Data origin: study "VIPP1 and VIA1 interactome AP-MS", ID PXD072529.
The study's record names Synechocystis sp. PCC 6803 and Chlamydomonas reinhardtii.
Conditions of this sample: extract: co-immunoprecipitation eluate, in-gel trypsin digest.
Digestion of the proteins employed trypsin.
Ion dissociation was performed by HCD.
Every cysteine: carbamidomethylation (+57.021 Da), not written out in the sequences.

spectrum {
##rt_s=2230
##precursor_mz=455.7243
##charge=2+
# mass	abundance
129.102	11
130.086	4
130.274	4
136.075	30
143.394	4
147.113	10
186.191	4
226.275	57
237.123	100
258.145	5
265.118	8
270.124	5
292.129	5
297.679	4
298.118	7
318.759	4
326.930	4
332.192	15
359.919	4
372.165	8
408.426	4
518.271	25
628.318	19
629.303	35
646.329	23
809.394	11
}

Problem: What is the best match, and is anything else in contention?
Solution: TYQWGQK, probability 99%

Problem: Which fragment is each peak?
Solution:
- y1-H2O, 129.10
- y1-NH3, 130.09
- immonium Y, 136.08
- y1, 147.11
- a2, 237.12
- y2-NH3, 258.15
- b2, 265.12
- internal YQ, 292.13
- y3, 332.19
- internal QWG, 372.17
- y4, 518.27
- y5-NH3, 629.30
- y5, 646.33
- y6, 809.39

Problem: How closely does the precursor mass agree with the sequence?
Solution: theoretical_mz=455.7245; error=-0.5 ppm.

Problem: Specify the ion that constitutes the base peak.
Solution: The signal at m/z 237.123 is annotated a2: the first 2 residues (TY), charge 1+, minus CO.